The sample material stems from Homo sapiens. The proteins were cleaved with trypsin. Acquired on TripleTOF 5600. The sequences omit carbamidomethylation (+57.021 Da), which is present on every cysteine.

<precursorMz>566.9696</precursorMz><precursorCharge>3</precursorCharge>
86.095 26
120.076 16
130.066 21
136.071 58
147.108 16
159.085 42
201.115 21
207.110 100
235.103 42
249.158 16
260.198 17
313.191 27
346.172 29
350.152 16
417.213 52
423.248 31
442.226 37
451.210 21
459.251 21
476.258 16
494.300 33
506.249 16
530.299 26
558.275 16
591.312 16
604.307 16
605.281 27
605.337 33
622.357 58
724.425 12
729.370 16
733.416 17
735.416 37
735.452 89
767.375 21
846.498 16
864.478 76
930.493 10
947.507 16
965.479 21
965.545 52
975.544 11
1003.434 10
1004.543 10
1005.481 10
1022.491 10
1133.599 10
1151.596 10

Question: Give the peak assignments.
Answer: immonium L/I at 86.095, a2 at 207.110, y2 at 260.198, b4-H2O at 417.213, y4 at 494.300, b5-H2O at 530.299, y5-NH3 at 605.337, y5 at 622.357, y6 at 735.452, y7 at 864.478, y8-H2O at 947.507, y8 at 965.545, y9-H2O at 1133.599, y9 at 1151.596

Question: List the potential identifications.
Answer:
1. AYLSIWTELQAYIK (0.99)